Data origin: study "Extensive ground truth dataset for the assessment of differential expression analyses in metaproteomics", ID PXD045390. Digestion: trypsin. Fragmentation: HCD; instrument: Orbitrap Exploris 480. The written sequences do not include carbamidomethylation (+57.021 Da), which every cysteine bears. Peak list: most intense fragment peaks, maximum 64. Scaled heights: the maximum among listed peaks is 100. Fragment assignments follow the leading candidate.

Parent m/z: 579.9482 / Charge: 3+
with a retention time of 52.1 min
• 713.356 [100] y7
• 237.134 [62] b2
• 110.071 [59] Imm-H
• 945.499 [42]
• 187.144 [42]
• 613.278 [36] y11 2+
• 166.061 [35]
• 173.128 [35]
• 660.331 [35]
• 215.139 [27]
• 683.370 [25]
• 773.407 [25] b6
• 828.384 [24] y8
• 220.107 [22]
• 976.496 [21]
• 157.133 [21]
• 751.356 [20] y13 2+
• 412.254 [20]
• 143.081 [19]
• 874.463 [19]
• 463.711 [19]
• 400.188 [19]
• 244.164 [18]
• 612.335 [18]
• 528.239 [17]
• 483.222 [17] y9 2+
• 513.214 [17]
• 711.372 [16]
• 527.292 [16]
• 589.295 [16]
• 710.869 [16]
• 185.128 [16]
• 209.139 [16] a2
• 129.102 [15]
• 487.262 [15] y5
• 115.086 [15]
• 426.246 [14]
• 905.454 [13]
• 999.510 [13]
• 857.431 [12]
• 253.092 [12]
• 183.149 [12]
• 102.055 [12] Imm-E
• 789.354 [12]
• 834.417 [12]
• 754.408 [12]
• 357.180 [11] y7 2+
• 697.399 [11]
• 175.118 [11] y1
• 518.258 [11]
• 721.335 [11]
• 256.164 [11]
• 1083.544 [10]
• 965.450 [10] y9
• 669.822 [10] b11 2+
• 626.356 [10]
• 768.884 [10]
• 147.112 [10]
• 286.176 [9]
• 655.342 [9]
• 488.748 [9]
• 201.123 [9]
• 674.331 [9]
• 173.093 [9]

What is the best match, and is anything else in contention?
{"VHYLPYHDPESPAGR": "99%"}
Likely interfering peptide: AAEQQPISGTAAAEPAPK (3+, m/z 579.63): 143.081: b2 | 147.112: y1 | 244.164: y2 | 412.254: y4 | 528.239: b5 | 612.335: y6 | 683.370: y7 | 754.408: y8 | 999.510: y11